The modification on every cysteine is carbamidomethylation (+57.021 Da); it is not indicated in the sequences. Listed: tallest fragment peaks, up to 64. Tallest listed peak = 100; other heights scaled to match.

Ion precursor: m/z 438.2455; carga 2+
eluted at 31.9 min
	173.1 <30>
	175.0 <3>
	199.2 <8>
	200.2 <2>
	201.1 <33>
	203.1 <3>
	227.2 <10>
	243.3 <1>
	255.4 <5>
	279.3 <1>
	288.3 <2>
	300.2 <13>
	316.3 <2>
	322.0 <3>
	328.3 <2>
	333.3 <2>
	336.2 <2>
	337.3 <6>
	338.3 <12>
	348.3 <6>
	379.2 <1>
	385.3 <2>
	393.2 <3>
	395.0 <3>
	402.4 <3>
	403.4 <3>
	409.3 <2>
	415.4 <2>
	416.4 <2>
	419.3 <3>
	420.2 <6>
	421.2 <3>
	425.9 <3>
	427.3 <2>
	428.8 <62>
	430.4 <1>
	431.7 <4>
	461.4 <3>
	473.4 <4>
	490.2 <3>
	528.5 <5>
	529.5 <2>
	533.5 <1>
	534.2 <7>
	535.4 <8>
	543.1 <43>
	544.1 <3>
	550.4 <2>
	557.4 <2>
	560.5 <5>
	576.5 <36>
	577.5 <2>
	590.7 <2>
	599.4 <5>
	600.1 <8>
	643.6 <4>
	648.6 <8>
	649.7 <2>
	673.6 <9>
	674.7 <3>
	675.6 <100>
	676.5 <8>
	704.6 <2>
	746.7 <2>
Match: SLDIDGKK (prob. 0.45); alternatively AMLSANIR (prob. 0.05)
More than one sequence is compatible with the scan.
Neutral mass: 874.476 Da
What each peak is for the leading candidate:
	173.1 <30> [a(2)]
	175.0 <3> [?]
	199.2 <8> [?]
	200.2 <2> [?]
	201.1 <33> [b(2)]
	203.1 <3> [?]
	227.2 <10> [?]
	243.3 <1> [?]
	255.4 <5> [?]
	279.3 <1> [?]
	288.3 <2> [?]
	300.2 <13> [?]
	316.3 <2> [b(3)]
	322.0 <3> [?]
	328.3 <2> [?]
	333.3 <2> [?]
	336.2 <2> [?]
	337.3 <6> [?]
	338.3 <12> [y(6)^2]
	348.3 <6> [?]
	379.2 <1> [?]
	385.3 <2> [?]
	393.2 <3> [?]
	395.0 <3> [?]
	402.4 <3> [?]
	403.4 <3> [?]
	409.3 <2> [?]
	415.4 <2> [?]
	416.4 <2> [?]
	419.3 <3> [?]
	420.2 <6> [?]
	421.2 <3> [?]
	425.9 <3> [?]
	427.3 <2> [?]
	428.8 <62> [prec-H2O^2]
	430.4 <1> [?]
	431.7 <4> [?]
	461.4 <3> [?]
	473.4 <4> [?]
	490.2 <3> [?]
	528.5 <5> [?]
	529.5 <2> [?]
	533.5 <1> [?]
	534.2 <7> [?]
	535.4 <8> [?]
	543.1 <43> [?]
	544.1 <3> [?]
	550.4 <2> [?]
	557.4 <2> [?]
	560.5 <5> [y(5)]
	576.5 <36> [?]
	577.5 <2> [?]
	590.7 <2> [?]
	599.4 <5> [?]
	600.1 <8> [?]
	643.6 <4> [?]
	648.6 <8> [?]
	649.7 <2> [?]
	673.6 <9> [?]
	674.7 <3> [?]
	675.6 <100> [y(6)]
	676.5 <8> [y(6) M+1]
	704.6 <2> [?]
	746.7 <2> [?]

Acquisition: The material is from Homo sapiens. The sample: extract: FLAG immunoprecipitate. Protein cleavage by trypsin. Spectra from LTQ Orbitrap XL. Fragment masses are of low resolution, good to about 0.5 m/z.